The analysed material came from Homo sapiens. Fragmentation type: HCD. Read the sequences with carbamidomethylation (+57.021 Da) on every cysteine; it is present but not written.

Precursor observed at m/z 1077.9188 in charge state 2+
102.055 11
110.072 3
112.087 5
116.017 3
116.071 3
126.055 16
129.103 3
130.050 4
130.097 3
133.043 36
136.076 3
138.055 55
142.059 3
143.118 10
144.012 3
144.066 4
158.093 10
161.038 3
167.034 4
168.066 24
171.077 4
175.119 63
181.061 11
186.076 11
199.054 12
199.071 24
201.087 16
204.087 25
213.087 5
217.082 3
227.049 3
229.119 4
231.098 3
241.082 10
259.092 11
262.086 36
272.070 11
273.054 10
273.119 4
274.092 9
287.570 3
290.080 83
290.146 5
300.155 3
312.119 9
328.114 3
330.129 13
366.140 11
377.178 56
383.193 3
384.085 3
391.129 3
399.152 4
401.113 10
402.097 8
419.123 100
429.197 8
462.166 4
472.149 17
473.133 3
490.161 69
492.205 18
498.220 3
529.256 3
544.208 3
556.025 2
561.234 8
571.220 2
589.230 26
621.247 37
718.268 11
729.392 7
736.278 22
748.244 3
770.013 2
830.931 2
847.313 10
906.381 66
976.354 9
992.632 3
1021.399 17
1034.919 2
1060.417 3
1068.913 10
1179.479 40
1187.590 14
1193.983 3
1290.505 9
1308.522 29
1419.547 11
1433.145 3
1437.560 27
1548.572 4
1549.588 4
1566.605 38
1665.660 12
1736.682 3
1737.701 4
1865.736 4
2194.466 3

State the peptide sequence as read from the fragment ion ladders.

The precursor's neutral mass is 2153.823 Da, given m/z 1077.9188 and charge 2+.

y series, C-terminal end first, starting from the mass of water plus a proton (19.018):
y1 175.119: +156.101 = R
y2 290.146: +115.027 = D
y3 377.178: +87.032 = S
y4 492.205: +115.027 = D
y5 621.247: +129.042 = E
y6 736.278: +115.031 = D
y8 906.381: +170.103 = a gap consistent with A + V, or G + L/I
y9 1021.399: +115.018 = D
y11 1179.479: +158.080 = a gap consistent with A + S, or G + T
y12 1308.522: +129.043 = E
y13 1437.560: +129.038 = E
y14 1566.605: +129.045 = E
y15 1665.660: +99.055 = V
y17 1865.736: +200.076 = a gap consistent with A + E
Spacing between the final y ion and MH+: 289.09 = a gap, not read here

Take a proton (1.007) as the start and read the b series from the N-terminus:
b2 290.080: +289.073 = a gap consistent with C(+57.02) + E
b3 419.123: +129.043 = E
b4 490.161: +71.038 = A
b5 589.230: +99.069 = V
b6 718.268: +129.038 = E
b7 847.313: +129.045 = E
b8 976.354: +129.041 = E
b(n) 1419.547: +443.193 = a gap, not read here

Partial sequence: [289.073]EAVEEE[158.080]D[170.103]DEDSDR.

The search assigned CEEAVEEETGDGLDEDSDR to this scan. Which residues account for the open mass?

289.073 = C[Carbamidomethyl]E (calculated 289.073)
158.080 = TG (calculated 158.069)
170.103 = GL (calculated 170.106)
Calculated mass 2153.818 Da; observed 2153.823 Da.

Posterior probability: 0.99
Ions assigned: y1 = 175.119 | y2 = 290.146 | y3 = 377.178 | y4 = 492.205 | y5 = 621.247 | y6 = 736.278 | y8 = 906.381 | y9 = 1021.399 | y11 = 1179.479 | y12 = 1308.522 | y13 = 1437.560 | y14 = 1566.605 | y15 = 1665.660 | y17 = 1865.736 | b2 = 290.080 | b3 = 419.123 | b4 = 490.161 | b5 = 589.230 | b6 = 718.268 | b7 = 847.313 | b8 = 976.354 | b13 = 1419.547 | y1-NH3 = 158.093 | y2-NH3 = 273.119 | y10-H2O = 1060.417 | y12-H2O = 1290.505 | y14-NH3 = 1549.588 | b2-H2O = 272.070 | b3-H2O = 401.113 | b4-H2O = 472.149 | b5-H2O = 571.220 | a1 = 133.043 | a2 = 262.086 | a3 = 391.129 | a4 = 462.166 | a5 = 561.234 | precursor-H2O²⁺ = 1068.913 | int(EA) = 201.087 | int(ET-H2O) = 213.087 | int(VE) = 229.119 | int(ET) = 231.098 | int(EE-H2O) = 241.082 | int(EE) = 259.092 | int(EAV) = 300.155 | int(EEA-H2O) = 312.119 | int(EEA) = 330.129 | int(EEAV) = 429.197 | imm E = 102.055 | imm R-NH3 = 112.087